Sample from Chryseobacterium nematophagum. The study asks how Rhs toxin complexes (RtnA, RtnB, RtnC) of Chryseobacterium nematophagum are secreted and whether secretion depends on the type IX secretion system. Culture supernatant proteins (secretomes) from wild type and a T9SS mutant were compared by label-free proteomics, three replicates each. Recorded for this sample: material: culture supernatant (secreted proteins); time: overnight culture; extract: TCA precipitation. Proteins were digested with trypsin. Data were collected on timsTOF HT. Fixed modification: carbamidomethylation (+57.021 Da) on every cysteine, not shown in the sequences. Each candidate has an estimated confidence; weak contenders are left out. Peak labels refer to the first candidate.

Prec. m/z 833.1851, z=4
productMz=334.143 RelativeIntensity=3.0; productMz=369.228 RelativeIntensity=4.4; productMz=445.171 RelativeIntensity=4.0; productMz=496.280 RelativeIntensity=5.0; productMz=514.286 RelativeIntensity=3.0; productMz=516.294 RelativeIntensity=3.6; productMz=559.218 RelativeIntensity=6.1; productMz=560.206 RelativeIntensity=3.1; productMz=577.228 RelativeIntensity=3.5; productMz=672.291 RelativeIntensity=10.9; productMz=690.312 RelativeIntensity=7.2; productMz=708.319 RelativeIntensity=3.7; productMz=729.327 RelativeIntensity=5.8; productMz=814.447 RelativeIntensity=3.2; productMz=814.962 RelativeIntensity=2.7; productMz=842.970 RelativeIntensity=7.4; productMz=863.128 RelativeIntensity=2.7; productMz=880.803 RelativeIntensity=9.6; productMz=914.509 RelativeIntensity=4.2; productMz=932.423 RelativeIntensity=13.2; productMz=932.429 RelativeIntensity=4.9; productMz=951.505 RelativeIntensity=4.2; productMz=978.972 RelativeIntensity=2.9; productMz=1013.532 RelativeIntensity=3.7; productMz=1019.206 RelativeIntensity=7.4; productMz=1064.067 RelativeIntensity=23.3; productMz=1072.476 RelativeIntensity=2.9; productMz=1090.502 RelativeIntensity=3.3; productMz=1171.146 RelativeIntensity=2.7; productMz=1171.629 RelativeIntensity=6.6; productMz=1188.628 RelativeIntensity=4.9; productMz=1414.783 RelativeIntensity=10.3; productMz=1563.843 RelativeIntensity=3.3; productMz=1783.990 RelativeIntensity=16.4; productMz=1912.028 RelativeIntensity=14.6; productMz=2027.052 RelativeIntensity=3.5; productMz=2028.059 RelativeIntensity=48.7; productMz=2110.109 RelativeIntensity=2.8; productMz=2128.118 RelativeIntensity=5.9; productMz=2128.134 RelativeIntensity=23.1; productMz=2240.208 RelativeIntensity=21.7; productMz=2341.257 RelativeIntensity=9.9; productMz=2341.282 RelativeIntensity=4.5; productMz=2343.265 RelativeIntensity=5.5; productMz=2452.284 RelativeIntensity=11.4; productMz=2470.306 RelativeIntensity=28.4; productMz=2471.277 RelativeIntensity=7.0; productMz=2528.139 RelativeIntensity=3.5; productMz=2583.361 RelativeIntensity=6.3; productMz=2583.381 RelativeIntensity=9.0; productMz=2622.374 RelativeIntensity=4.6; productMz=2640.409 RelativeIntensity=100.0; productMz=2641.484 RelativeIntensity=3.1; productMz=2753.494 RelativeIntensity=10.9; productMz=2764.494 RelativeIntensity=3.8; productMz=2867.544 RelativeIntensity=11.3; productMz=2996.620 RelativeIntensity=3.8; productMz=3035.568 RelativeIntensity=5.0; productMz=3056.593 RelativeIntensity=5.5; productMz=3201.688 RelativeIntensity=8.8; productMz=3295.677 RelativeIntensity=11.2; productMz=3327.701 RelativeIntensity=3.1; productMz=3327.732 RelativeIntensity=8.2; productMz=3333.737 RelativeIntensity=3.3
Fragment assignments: 2640.409: y25, 2028.059: y19, 2470.306: y23, 1064.067: y20++, 2240.208: y21, 1783.990: y17, 932.423: y9, 2452.284: y23-H2O, 2867.544: y27, 672.291: b6-H2O, 2753.494: y26, 1414.783: y13, 2341.257: y22, 880.803: y25+++, 2583.381: y24, 842.970: y16++, 690.312: b6, 559.218: b5-H2O, 729.327: b7-H2O, 3035.568: y29-H2O, 1188.628: y11, 2622.374: y25-H2O, 445.171: b4-H2O, 2996.620: y28, 2764.494: b27-NH3, 577.228: b5, 1090.502: b10, 814.447: y15++, 560.206: b5-NH3, 334.143: b3, 2110.109: y20-NH3, 1171.146: y22++
Candidate peptides:
* EFGENLGLETLVDEVGNVIIKKPASAGMENR	almost certain
PTMs: none
Formula: C144H237N39O49S
Error: +4.2 ppm
Matched intensity: 69%
Cleavages seen: 16 of 30
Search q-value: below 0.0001
From protein: Cytosol non-specific dipeptidase (D1632_15225, A0A3M7L834)
Position in protein: 37-67
Precursor neutral mass: 3328.711 Da
Stretches of unproven order: E1-G3, D13-E14, N17-V18, P23-R31